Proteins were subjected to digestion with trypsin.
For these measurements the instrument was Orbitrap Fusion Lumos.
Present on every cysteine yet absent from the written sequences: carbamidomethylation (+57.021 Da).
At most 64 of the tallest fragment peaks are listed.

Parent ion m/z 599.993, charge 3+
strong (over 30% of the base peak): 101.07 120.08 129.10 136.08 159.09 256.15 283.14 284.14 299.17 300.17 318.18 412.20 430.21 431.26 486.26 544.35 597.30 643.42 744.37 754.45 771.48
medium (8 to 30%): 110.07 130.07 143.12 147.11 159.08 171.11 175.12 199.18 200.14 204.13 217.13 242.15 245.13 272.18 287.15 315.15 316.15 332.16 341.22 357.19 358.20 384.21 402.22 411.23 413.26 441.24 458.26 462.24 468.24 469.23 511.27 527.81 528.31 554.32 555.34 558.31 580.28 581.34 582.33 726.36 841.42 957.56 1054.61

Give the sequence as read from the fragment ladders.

Given a precursor m/z of 599.993 and a charge of 3+, the neutral mass equals 1796.957 Da.

Take water plus a proton (19.018) as the start and read the y series from the C-terminus:
y1 147.11: +128.09 = K
y2 204.13: +57.02 = G
y3 318.18: +114.05 = N
y4 431.26: +113.08 = L/I
y5 544.35: +113.09 = L/I
y6 643.42: +99.07 = V
y7 771.48: +128.06 = Q
y8 957.56: +186.08 = W
y9 1054.61: +97.05 = P
Delta (MH+ - last y): 743.35 = a gap that this step does not resolve

b series, N-terminal end first, starting from the mass of a proton (1.007):
b 597.30: +596.29 = a gap that this step does not resolve
b 744.37: +147.07 = F
b 841.42: +97.05 = P

Partial sequence: (596.29 Da)FPWQVLLNGK. Read L as L or I.

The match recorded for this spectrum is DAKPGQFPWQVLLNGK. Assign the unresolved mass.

Gap 596.29 -> DAKPGQ (596.292)
Whole peptide: calculated 1796.957 Da, measured 1796.957.

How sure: very strong
Peak assignments:
* 120.08 = F immonium
* 129.10 = y1-H2O
* 744.37 = b7
* 643.42 = y6
* 544.35 = y5
* 283.14 = PGQ internal
* 318.18 = y3
* 597.30 = b6
* 284.14 = PW internal
* 101.07 = Q immonium
* 431.26 = y4
* 771.48 = y7
* 159.09 = W immonium
* 754.45 = y7-NH3
* 430.21 = PGQF internal
* 256.15 = PW-CO internal
* 217.13 = FP-CO internal
* 245.13 = FP internal
* 957.56 = y8
* 1054.61 = y9
* 204.13 = y2
* 726.36 = b7-H2O
* 315.15 = WQ internal
* 341.22 = QVL internal
* 528.31 = y9^2+i
* 527.81 = y9^2
* 159.08 = a2
* 511.27 = PWQV internal
* 841.42 = b8
* 200.14 = AK internal
* 580.28 = b6-NH3
* 287.15 = WQ-CO internal
* 147.11 = y1